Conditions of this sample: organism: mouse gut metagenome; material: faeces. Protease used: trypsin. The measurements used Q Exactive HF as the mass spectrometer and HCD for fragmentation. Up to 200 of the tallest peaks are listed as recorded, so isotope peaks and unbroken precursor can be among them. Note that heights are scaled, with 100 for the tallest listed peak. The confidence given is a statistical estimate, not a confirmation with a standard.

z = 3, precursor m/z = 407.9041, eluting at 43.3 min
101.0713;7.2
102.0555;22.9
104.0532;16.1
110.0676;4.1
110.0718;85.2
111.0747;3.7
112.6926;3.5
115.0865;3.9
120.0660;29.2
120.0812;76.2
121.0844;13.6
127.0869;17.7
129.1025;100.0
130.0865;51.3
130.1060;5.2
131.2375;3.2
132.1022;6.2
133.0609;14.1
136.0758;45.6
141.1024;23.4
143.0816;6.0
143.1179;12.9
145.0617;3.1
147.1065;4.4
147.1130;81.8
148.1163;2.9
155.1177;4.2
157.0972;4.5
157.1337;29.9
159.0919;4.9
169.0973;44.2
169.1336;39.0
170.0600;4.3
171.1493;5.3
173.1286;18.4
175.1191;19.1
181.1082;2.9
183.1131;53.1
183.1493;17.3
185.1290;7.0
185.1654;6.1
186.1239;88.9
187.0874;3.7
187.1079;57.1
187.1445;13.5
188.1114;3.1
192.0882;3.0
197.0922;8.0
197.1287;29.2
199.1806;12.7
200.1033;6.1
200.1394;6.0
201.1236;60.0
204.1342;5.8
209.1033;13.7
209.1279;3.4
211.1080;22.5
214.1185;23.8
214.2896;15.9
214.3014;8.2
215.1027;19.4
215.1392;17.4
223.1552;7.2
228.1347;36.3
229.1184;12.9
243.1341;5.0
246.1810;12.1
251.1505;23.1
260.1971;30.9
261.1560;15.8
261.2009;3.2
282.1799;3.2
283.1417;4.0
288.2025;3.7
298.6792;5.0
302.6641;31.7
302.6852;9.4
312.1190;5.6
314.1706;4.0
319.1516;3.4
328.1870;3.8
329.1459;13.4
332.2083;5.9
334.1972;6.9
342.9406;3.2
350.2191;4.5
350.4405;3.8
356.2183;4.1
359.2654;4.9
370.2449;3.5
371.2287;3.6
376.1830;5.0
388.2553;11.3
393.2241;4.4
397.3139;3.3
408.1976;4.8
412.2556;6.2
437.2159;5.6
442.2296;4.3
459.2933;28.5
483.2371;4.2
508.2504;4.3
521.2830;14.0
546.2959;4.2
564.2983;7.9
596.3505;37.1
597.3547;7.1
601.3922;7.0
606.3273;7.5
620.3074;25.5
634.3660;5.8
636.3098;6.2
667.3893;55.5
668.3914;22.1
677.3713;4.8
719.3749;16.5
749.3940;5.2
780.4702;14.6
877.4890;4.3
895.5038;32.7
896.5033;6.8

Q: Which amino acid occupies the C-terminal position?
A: K, that is, lysine.

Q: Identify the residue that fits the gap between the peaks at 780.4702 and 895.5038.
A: Between the peaks lies a gap of 115.0336, matching aspartate (D), for which the residue mass is 115.0269.

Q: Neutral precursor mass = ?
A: Subtract 1.00728 from the m/z and multiply the result by 3: 1220.690 Da.

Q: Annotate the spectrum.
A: 147.1130 y(1), 260.1971 y(2), 388.2553 y(3), 459.2933 y(4), 596.3505 y(5), 298.6792 y(5)^2+, 667.3893 y(6), 334.1972 y(6)^2+, 780.4702 y(7), 895.5038 y(8), 228.1347 b(2), 442.2296 b(4), 129.1025 y(1)-H2O, 130.0865 y(1)-NH3, 370.2449 y(3)-H2O, 371.2287 y(3)-NH3, 877.4890 y(8)-H2O, 546.2959 y(10)-NH3^2+, 211.1080 b(2)-NH3, 200.1394 a(2), 328.1870 internal VDI, 329.1459 internal NVD, 393.2241 internal IAHA, 408.1976 internal AHAQ, 437.2159 internal DIAH, 101.0713 imm(Q), 110.0718 imm(H), 111.0747 imm(H) M+1, 130.1060 y(1)-H2O M+1, 148.1163 y(1) M+1, 261.2009 y(2) M+1, 597.3547 y(5) M+1, 668.3914 y(6) M+1, 896.5033 y(8) M+1

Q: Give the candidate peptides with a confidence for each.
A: LNVDIAHAQLK (near certain)